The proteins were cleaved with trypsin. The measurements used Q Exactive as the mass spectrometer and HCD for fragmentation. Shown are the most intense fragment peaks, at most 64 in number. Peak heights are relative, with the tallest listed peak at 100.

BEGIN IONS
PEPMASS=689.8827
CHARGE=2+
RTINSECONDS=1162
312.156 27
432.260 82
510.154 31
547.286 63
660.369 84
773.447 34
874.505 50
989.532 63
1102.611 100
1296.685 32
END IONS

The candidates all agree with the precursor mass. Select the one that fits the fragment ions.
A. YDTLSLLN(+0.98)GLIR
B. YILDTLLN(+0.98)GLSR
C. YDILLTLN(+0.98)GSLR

It's B: YILDTLLN(+0.98)GLSR. Matching the b and y ions to the spectrum gives 0 for A, 7 for B and 4 for C.

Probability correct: 99%
Peak labels: 432.260 is y4; 547.286 is y5; 660.369 is y6; 773.447 is y7; 874.505 is y8; 989.532 is y9; 1102.611 is y10